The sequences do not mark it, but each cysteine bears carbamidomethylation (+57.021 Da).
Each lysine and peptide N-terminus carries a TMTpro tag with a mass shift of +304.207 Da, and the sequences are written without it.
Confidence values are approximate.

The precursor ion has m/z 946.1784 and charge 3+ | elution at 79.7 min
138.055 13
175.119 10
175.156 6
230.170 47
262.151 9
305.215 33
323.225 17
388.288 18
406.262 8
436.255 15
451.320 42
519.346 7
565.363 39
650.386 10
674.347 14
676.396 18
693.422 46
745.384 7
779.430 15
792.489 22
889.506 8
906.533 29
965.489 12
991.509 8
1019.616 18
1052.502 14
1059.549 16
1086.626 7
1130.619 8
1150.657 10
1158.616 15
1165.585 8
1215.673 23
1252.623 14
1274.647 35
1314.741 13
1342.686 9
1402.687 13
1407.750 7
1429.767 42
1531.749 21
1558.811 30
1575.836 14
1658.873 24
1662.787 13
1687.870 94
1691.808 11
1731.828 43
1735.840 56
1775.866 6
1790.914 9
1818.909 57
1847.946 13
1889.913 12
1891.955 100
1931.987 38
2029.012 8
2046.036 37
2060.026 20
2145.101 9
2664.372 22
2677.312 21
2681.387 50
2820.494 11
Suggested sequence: MSMKEVDEQMLNVQNK [high, 99%]
Calculated mass: 2835.5114 Da
Precursor mass error: +0.7 ppm
Share of listed intensity explained: 28%
Cleavages seen: 13 of 15
What each peak is:
ion	m/z
y1	451.320
y2	565.363
y3	693.422
y4	792.489
y5	906.533
y6	1019.616
y7	1150.657
y9	1407.750
b1	436.255
b4	1086.626
b5	1215.673
b6	1314.741
b7	1429.767
b8	1558.811
y3-NH3	676.396
y5-NH3	889.506
cleaved tag	305.215

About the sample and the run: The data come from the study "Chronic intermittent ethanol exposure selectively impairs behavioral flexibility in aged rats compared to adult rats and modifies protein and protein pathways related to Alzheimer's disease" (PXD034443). The biological material was derived from Rattus norvegicus. Experimental condition: material: hippocampus; time: young adult (8 weeks old at start); tmt mix: ethanol gavage and water gavage rats; fraction: 6. Digestion was done with trypsin. The data come from Q Exactive HF.